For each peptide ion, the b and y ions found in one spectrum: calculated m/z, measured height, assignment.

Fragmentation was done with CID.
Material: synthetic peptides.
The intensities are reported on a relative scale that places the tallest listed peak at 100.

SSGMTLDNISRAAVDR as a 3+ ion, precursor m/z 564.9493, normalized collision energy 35
175.071 4.7 [b2]
175.119 4.7 [y1]
195.111 0.2 [y3^2+]
232.093 5.0 [b3]
266.148 0.2 [y5^2+]
290.146 1.1 [y2]
344.198 3.0 [y6^2+]
363.133 5.5 [b4]
387.714 8.2 [y7^2+]
389.214 9.2 [y3]
444.257 5.2 [y8^2+]
460.251 4.8 [y4]
464.181 4.2 [b5]
501.278 35.9 [y9^2+]
531.289 6.7 [y5]
558.791 61.4 [y10^2+]
577.265 2.8 [b6]
581.780 2.5 [b11^2+]
615.333 37.6 [y11^2+]
617.298 4.1 [b12^2+]
652.817 7.1 [b13^2+]
665.857 94.3 [y12^2+]
687.390 1.5 [y6]
692.292 1.6 [b7]
702.351 2.8 [b14^2+]
731.378 17.1 [y13^2+]
759.865 100.0 [b15^2+]
759.888 100.0 [y14^2+]
774.422 2.1 [y7]
803.404 4.8 [y15^2+]
806.335 0.5 [b8]
887.506 1.1 [y8]
919.419 1.2 [b9]
1001.549 0.2 [y9]
1006.451 0.9 [b10]
1116.576 0.1 [y10]

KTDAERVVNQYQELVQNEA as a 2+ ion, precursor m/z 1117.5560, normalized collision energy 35
333.140 1.5 [y3]
345.177 3.8 [b3]
416.214 0.4 [b4]
461.199 11.6 [y4]
507.272 0.3 [b9^2+]
545.257 3.1 [b5]
560.267 6.8 [y5]
571.302 1.3 [b10^2+]
652.833 2.0 [b11^2+]
673.352 5.9 [y6]
701.358 9.2 [b6]
716.863 2.5 [b12^2+]
781.384 7.0 [b13^2+]
800.426 10.9 [b7]
802.394 4.4 [y7]
837.926 20.0 [b14^2+]
845.431 2.1 [y14^2+]
887.460 45.9 [b15^2+]
899.495 49.4 [b8]
930.453 8.7 [y8]
945.471 2.2 [y16^2+]
951.489 58.1 [b16^2+]
1008.511 42.7 [b17^2+]
1013.537 23.4 [b9]
1053.509 6.1 [y18^2+]
1073.032 100.0 [b18^2+]
1093.516 7.7 [y9]
1141.596 27.2 [b10]
1221.575 3.1 [y10]
1304.659 24.5 [b11]
1335.618 7.6 [y11]
1432.718 21.4 [b12]
1434.686 8.2 [y12]
1533.754 2.5 [y13]
1561.760 25.3 [b13]
1674.845 27.9 [b14]
1689.855 5.2 [y14]
1773.913 49.4 [b15]
1818.898 0.9 [y15]
1889.935 10.6 [y16]
1901.972 1.6 [b16]

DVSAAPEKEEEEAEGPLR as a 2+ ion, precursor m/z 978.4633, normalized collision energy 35
302.135 0.6 [b3]
373.172 2.1 [b4]
385.256 1.5 [y3]
442.277 24.5 [y4]
444.209 4.7 [b5]
528.746 0.1 [b10^2+]
541.262 0.1 [b6]
571.320 5.2 [y5]
642.357 13.9 [y6]
643.815 9.2 [y11^2+]
657.788 0.1 [b12^2+]
670.304 0.6 [b7]
708.336 1.6 [y12^2+]
756.862 63.3 [y13^2+]
757.828 3.6 [b14^2+]
771.400 14.8 [y7]
786.339 0.2 [b15^2+]
792.381 22.6 [y14^2+]
798.399 0.5 [b8]
827.900 7.9 [y15^2+]
871.416 33.6 [y16^2+]
900.442 11.8 [y8]
920.950 43.9 [y17^2+]
927.442 5.0 [b9]
1029.485 18.9 [y9]
1056.484 4.8 [b10]
1158.527 28.9 [y10]
1185.527 5.0 [b11]
1286.622 17.3 [y11]
1314.570 4.9 [b12]
1385.607 1.0 [b13]
1415.665 4.7 [y12]
1512.718 100.0 [y13]
1514.649 15.2 [b14]
1571.671 1.5 [b15]
1583.755 8.4 [y14]
1654.792 1.8 [y15]
1668.724 0.1 [b16]
1741.824 1.9 [y16]
1781.808 2.4 [b17]

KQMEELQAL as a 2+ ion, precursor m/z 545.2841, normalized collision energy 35
203.139 20.5 [y2]
257.161 1.2 [b2]
259.126 1.0 [b4^2+]
323.647 0.6 [b5^2+]
331.198 8.5 [y3]
380.189 4.5 [b6^2+]
388.201 9.0 [b3]
444.218 21.1 [b7^2+]
444.282 21.1 [y4]
479.737 100.0 [b8^2+]
517.244 23.0 [b4]
573.324 6.0 [y5]
646.286 13.9 [b5]
702.367 4.1 [y6]
759.371 20.3 [b6]
833.407 3.1 [y7]
887.429 63.7 [b7]
958.466 12.8 [b8]
961.466 0.6 [y8]

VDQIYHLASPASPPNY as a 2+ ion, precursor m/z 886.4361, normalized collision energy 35
296.124 0.6 [y2]
343.161 0.3 [b3]
393.177 7.5 [y3]
456.245 0.5 [b4]
490.230 93.4 [y4]
514.264 0.1 [b9^2+]
577.262 13.3 [y5]
577.285 13.3 [y11^2+]
598.309 0.1 [b11^2+]
619.309 0.7 [b5]
641.825 0.1 [b12^2+]
648.299 0.5 [y6]
658.817 0.1 [y12^2+]
690.351 0.5 [b13^2+]
738.878 1.3 [b14^2+]
745.352 79.2 [y7]
756.367 1.5 [b6]
779.388 1.4 [y14^2+]
795.899 8.5 [b15^2+]
832.384 26.7 [y8]
869.452 5.5 [b7]
903.421 1.4 [y9]
940.489 32.9 [b8]
1016.505 0.9 [y10]
1027.521 79.4 [b9]
1124.573 0.6 [b10]
1153.564 2.3 [y11]
1195.611 21.7 [b11]
1282.643 100.0 [b12]
1316.627 2.2 [y12]
1379.695 1.7 [b13]
1429.711 0.3 [y13]